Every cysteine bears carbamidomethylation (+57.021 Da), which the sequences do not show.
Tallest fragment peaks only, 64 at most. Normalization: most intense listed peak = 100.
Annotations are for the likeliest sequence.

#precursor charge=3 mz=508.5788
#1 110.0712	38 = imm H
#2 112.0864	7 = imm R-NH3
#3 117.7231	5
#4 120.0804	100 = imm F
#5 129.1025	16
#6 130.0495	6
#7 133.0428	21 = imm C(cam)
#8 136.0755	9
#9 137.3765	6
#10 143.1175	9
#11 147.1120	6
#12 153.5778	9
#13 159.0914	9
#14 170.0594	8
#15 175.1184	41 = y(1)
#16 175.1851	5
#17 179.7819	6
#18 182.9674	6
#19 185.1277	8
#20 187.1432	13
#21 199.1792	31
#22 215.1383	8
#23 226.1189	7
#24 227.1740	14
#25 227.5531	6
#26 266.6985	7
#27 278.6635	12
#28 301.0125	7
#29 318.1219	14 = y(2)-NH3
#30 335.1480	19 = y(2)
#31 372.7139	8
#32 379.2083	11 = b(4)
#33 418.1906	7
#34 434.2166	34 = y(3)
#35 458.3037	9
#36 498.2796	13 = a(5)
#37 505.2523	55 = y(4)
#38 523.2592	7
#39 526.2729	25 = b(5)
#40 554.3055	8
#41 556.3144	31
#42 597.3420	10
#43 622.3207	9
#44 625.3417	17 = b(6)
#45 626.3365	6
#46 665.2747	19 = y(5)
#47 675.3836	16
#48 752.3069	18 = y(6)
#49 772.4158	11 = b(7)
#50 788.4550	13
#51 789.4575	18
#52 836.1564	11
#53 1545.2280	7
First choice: AGLHFVFSCAVCR
Confidence in the match: high
Competing matches: none
Modifications: only the fixed ones
Elemental formula: C67H102N20O17S2
Calculated mass: 1522.7173 Da
Precursor error: -1.8 ppm
Intensity explained: 54%
Backbone bonds with an ion: 9 of 12
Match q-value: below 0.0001
Stretches of unproven order: A1-H4

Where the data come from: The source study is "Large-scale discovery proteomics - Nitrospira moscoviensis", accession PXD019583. The sample was prepared from Nitrospira moscoviensis. Proteins were digested with trypsin. Data acquired on Q Exactive.